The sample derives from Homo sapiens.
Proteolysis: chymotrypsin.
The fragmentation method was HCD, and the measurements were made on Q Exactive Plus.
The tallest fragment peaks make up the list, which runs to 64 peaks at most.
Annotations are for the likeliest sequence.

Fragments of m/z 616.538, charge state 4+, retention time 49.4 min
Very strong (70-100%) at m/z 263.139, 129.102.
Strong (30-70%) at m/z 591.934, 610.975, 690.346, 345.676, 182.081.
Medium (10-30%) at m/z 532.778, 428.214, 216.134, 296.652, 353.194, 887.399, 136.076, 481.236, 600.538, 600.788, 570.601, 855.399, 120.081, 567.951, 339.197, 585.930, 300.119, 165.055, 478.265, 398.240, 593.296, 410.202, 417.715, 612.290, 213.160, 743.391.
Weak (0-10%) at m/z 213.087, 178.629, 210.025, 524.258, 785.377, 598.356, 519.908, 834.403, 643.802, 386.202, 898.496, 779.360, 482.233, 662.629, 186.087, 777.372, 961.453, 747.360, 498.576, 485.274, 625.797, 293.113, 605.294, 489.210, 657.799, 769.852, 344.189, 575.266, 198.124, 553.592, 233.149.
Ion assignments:
263.139: y2 +PF
478.265: y4 +SK
593.296: y5 +D
690.346: y6 +P
345.676: y6(2+)
296.652: b4(2+)
353.194: b5(2+) +L
417.715: b6(2+) +E
482.233: b7(2+) +E
657.799: b10(2+) +M(ox)GF
779.360: b12(2+) +KD
519.908: b12(3+)
553.592: b13(3+) +T
887.399: b14(2+) +D
591.934: b14(3+)
662.629: b16(3+) +PD
344.189: b5-H2O(2+)
600.538: precursor-CH4SO(4+)
300.119: int(PDS)
428.214: int(PDSK)
120.081: imm. F
600.788: precursor-CH4SO(4+) M+1
Call: RRC(triox)KLEEM(ox)GFKDTDPDSKPF
How sure: 80%
Measured neutral mass: 2462.123 Da